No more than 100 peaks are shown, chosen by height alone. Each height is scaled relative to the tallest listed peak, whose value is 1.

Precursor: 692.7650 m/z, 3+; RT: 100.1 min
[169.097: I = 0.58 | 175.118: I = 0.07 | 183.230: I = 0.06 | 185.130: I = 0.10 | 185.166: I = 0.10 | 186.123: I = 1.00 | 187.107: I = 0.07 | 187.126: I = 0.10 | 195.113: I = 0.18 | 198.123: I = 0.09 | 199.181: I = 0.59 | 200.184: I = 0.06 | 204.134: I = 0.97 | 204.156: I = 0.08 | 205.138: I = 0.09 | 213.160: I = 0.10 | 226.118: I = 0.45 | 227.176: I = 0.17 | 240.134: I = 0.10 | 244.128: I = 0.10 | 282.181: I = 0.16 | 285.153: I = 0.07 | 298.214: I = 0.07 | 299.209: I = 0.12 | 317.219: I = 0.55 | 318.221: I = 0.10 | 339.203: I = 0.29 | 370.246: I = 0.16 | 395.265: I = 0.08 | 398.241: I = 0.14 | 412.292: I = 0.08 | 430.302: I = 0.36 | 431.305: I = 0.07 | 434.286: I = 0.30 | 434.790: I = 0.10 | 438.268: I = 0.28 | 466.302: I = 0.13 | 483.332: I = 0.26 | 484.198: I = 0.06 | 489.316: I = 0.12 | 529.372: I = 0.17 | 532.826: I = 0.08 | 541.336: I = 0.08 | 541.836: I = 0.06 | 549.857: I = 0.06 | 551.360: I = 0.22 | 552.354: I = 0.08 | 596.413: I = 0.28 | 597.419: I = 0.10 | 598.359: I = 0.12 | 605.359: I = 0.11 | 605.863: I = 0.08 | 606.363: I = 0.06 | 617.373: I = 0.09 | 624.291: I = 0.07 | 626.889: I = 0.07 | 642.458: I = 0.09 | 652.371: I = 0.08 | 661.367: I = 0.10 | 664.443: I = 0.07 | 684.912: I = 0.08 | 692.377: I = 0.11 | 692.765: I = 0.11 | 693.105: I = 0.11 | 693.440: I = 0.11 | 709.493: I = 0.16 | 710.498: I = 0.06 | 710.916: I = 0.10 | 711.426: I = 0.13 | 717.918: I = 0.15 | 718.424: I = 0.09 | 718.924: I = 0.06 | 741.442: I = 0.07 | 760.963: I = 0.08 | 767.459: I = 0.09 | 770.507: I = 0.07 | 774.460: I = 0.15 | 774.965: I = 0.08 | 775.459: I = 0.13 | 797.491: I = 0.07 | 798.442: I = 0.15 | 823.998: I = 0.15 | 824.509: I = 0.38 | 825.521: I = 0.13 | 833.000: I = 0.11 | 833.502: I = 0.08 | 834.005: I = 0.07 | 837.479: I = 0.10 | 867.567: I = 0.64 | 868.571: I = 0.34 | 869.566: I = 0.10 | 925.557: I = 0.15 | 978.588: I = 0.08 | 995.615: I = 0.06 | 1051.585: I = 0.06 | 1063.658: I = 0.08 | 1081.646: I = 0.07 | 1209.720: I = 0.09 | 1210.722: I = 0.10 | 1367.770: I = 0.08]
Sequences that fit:
- LLK(+57.02)ALIDKEQPQLVILGK: 0.90
Formula: C96H170N24O26 | Monoisotopic mass: 2075.2718 Da | Intensity explained: 75% | Cleavages seen: 14 of 17 | Protein: Electron transfer flavoprotein subunit beta (etfB, Q1LQF3) | Protein positions: 118-135 | Taxon: Cupriavidus metallidurans | Stretches of unproven order: K8-E9, G17-K18
Annotated peaks:
  185.13 int. AL
  185.17 int. LV-CO
  186.12 y2-H2O
  187.11 y2-NH3
  187.13 y2-H2O M+1
  198.12 int. QP-CO
  199.18 a2
  200.18 a2 M+1
  204.13 y2
  205.14 y2 M+1
  213.16 int. LV
  226.12 int. QP
  227.18 b2
  244.13 int. DK
  298.21 int. ALI
  299.21 y3-H2O
  317.22 y3
  318.22 y3 M+1
  339.20 int. PQL
  370.25 int. LK(+57.02)A
  395.27 b3-NH3
  412.29 b3
  430.30 y4
  431.31 y4 M+1
  434.29 y8++
  434.79 y8++ M+1
  438.27 int. PQLV
  466.30 b4-NH3
  483.33 b4
  529.37 y5
  532.83 b9-NH3++
  541.34 b9++
  541.84 b9++ M+1
  596.41 b5
  597.42 b5 M+1
  605.36 b10++
  605.86 b10++ M+1
  606.36 b10++ M+2
  617.37 y16+++
  626.89 y11++
  642.46 y6
  664.44 int. PQLVIL
  692.77 p+++
  693.11 p+++ M+1
  693.44 p+++ M+2
  709.49 b6
  710.50 b6 M+1
  717.92 b12++
  718.42 b12++ M+1
  718.92 b12++ M+2
  770.51 y7
  774.46 b13++
  774.97 b13++ M+1
  797.49 y14++
  824.00 b14++
  833.00 y15++
  833.50 y15++ M+1
  834.01 y15++ M+2
  867.57 y8
  868.57 y8 M+1
  869.57 y8 M+2
  925.56 y16++
  978.59 y9-NH3
  995.62 y9
  1063.66 b9-H2O
  1081.65 b9
  1209.72 b10
  1210.72 b10 M+1
  1367.77 y12

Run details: Sample species: Cupriavidus metallidurans CH34. Protease for the digest: trypsin. Acquisition details: instrument Orbitrap Exploris 480, fragmentation HCD.